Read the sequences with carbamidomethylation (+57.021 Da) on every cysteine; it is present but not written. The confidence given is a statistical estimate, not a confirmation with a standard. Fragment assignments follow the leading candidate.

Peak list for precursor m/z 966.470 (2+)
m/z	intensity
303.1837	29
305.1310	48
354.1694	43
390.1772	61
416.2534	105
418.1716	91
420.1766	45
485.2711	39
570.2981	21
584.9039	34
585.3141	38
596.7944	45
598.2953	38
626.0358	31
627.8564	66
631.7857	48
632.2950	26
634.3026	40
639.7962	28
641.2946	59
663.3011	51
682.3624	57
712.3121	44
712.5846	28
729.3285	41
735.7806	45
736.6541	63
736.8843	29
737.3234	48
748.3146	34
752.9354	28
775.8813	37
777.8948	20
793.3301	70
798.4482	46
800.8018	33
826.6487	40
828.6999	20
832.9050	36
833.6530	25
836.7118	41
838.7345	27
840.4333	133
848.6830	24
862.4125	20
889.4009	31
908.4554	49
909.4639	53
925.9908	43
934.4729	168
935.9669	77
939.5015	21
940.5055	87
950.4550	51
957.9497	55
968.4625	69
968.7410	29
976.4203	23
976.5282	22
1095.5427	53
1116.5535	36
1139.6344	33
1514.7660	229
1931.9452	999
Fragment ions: [(416.25, "y3"), (682.36, "y5"), (840.43, "y7"), (939.50, "y8"), (1139.63, "y10"), (1514.77, "y13"), (909.46, "y16 2+"), (418.17, "b4"), (793.33, "b7"), (598.30, "b6-CH4SO"), (889.40, "b8-NH3"), (976.42, "b9-NH3"), (390.18, "a4"), (934.47, "precursor-CH4SO 2+"), (957.95, "precursor-NH3 2+"), (1931.95, "precursor")]
Rank 1: NGVM(+15.99)PFMLSVSAEHLQR (strong, 90%)
Formula: C83H134N24O25S2
Monoisotopic mass: 1930.9393 Da
Share of listed intensity explained: 53%
Cleavages seen: 7 of 16
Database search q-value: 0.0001
Source protein: NLR family pyrin domain containing 8 (NLRP8, E1BL33)
Location: 40-56
Protein's organism: Bos taurus

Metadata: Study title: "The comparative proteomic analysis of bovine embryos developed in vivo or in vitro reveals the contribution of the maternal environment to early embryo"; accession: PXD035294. The sample under study is from Bos taurus. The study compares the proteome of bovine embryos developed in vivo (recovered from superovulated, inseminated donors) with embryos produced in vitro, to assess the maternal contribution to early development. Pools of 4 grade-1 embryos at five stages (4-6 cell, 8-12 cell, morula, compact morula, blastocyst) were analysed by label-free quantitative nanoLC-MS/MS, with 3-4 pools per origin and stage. Enzyme used for proteolysis: trypsin. Acquisition was done on timsTOF.